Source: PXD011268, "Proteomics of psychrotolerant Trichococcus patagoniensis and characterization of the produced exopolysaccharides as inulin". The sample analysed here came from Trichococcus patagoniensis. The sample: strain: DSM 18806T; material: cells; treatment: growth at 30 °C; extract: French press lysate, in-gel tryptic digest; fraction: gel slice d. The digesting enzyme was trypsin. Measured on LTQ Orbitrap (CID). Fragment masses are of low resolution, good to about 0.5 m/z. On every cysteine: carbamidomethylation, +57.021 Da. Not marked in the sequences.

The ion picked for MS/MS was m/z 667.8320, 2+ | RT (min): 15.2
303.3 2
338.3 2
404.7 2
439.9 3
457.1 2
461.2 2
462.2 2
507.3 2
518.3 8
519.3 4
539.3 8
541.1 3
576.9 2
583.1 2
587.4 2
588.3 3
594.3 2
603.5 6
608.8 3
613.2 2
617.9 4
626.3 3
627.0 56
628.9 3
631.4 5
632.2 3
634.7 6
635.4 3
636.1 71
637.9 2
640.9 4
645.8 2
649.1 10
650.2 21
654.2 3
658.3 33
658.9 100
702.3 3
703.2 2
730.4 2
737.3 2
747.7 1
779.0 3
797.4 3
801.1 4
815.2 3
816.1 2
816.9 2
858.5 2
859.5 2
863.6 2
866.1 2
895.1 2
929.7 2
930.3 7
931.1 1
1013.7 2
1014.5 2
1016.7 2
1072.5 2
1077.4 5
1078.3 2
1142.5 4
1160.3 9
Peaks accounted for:
- y4+, 541.1
- y5+, 654.2
- y7+, 930.3
- y8+, 1077.4
- y8++, 539.3
- b9+, 1160.3
- b9-H2O+, 1142.5
- p-H2O++, 658.9
- y7+ M+1, 931.1
- y8+ M+1, 1078.3
Top candidate: EQFEM[+15.9949]LTHKR - near certain
PTMs: oxidation on M5
Molecular formula: C57H91N17O18S
Explained intensity: 31%
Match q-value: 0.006
Source protein: Small ribosomal subunit protein uS10 (rpsJ, A0A2T5IPA1)
Protein positions: 63-72
Species: Trichococcus patagoniensis